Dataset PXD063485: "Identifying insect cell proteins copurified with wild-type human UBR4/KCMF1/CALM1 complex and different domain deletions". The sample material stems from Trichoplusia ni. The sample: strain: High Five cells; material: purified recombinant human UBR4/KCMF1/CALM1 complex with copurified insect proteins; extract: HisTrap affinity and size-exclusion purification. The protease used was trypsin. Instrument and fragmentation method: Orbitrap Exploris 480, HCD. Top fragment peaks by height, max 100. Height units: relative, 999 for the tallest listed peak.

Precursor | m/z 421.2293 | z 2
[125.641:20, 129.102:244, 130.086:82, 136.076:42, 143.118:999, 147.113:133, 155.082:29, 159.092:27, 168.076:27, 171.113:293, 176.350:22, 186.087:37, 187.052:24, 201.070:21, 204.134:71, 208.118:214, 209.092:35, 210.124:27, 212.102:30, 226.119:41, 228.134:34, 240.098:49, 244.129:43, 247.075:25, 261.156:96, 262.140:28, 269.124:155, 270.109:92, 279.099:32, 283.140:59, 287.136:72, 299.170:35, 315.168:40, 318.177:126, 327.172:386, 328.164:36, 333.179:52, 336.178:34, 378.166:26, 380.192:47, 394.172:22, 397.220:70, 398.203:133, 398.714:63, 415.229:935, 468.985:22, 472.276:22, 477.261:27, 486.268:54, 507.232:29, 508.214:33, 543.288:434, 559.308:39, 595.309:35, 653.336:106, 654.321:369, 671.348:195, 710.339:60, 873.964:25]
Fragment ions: 129.102 is y1-H2O, 130.086 is y1-NH3, 143.118 is a2, 147.113 is y1, 155.082 is internal-PG, 171.113 is b2, 186.087 is internal-QG, 208.118 is y4(2+), 226.119 is internal-GAP, 228.134 is internal-VQ, 244.129 is y2-NH3, 261.156 is y2, 269.124 is internal-PGN, 283.140 is internal-GAPG, 299.170 is b3, 318.177 is y3, 336.178 is y7(2+), 397.220 is y4-H2O, 398.203 is y4-NH3, 415.229 is y4, 486.268 is y5, 543.288 is y6, 654.321 is y7-NH3, 671.348 is y7
Matches:
* AVQGAPGNK	near certain, 99%
Mods: none
Formula: C35H60N12O12
Error: -1.6 ppm
Explained intensity: 74%
Protein match: Cleavage and polyadenylation specificity factor subunit 5 (LOC113508922, A0A7E5X3X5)
Protein positions: 3-11
Species: Trichoplusia ni
Neutral mass: 840.444 Da
Specificity: one end was not made by the enzyme
Residues whose order the peaks leave open: A1-V2